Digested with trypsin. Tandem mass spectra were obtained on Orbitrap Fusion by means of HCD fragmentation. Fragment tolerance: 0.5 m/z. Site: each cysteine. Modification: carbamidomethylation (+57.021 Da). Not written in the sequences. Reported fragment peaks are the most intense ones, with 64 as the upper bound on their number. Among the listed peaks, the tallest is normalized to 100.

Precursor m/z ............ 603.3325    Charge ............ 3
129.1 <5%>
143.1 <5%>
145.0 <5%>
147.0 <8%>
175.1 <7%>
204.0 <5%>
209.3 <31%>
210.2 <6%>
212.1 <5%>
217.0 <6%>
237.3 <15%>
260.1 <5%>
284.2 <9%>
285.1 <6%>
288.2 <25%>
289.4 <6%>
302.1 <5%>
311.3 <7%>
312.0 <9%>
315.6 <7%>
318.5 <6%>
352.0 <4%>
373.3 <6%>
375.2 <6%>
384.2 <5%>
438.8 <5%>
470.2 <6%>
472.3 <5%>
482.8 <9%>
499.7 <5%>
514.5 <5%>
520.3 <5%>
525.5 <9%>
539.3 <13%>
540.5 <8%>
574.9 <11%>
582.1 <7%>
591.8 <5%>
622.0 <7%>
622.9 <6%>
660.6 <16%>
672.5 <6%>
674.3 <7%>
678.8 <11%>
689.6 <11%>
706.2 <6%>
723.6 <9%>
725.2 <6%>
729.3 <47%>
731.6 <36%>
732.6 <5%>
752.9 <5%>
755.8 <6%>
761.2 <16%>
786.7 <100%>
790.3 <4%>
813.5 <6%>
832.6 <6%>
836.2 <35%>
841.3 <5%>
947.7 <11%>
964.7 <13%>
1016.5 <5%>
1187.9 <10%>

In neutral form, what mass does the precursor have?
(m/z − 1.00728) × 3 = 1806.976 Da.

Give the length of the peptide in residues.
Its length is 16 residues.

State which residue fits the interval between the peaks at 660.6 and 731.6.
They sit 71.0 apart, and that matches alanine (A) (residue mass 71.0).

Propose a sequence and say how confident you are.
HVDLRPFVLAGADEIR (0.99)

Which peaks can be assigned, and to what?
209.3: a2 | 237.3: b2 | 288.2: y2 | 472.3: y9 2+ | 482.8: b8 2+ | 514.5: y4-H2O | 539.3: b9 2+ | 574.9: b10 2+ | 660.6: y6 | 672.5: y12 2+ | 729.3: y13 2+ | 731.6: y7 | 732.6: y7 isotope | 761.2: b14 2+ | 786.7: y14 2+ | 836.2: y15 2+ | 947.7: b8-NH3 | 964.7: b8 | 1187.9: y11

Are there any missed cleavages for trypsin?
The peptide contains none.